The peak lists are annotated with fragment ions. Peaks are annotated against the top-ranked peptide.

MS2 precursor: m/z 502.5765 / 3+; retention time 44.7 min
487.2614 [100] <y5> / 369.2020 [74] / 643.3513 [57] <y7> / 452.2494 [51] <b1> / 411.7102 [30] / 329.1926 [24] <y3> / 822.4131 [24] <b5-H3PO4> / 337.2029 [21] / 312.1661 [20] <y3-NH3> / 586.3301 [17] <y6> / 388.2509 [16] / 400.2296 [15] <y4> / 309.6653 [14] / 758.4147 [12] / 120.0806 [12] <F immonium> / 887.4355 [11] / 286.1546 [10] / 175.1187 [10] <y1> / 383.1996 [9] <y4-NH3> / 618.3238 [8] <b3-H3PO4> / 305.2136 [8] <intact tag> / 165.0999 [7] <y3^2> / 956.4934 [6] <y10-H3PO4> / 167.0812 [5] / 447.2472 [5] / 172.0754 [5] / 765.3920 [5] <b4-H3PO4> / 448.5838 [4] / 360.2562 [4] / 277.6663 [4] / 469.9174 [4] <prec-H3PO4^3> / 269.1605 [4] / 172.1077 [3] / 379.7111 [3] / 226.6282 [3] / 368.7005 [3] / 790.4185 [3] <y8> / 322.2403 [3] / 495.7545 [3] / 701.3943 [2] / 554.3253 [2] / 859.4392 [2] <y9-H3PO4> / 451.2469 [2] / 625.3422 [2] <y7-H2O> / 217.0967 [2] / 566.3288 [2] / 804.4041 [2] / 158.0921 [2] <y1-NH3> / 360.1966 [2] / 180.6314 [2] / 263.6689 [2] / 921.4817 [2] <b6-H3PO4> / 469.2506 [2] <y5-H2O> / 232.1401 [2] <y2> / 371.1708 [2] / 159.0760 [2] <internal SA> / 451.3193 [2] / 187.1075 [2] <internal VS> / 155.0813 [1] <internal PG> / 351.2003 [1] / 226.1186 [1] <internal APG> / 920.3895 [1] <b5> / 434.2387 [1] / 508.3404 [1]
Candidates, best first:
1. (+304.21)-M(+15.99)PS(+79.97)FGVSAPGR, confident, 99%
Mods: a TMTpro tag on the N-terminus, oxidation on M1 and phosphorylation on S3; Molecular formula: C56[13C]7H102N15[15N]2O21PS; Theoretical neutral mass: 1504.7070 Da; Precursor error: +0.4 ppm; Bonds covered: 9 of 10; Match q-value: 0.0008; Protein: Protein AHNAK2 (AHNAK2, Q8IVF2); Species: Homo sapiens; Neutral mass: 1504.708 Da

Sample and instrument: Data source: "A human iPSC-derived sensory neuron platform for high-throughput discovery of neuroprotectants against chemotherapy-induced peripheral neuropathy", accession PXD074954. The sample was prepared from Homo sapiens. The digesting enzyme was trypsin. The peptide ions were fragmented by HCD; the mass spectrometer was Orbitrap Ascend.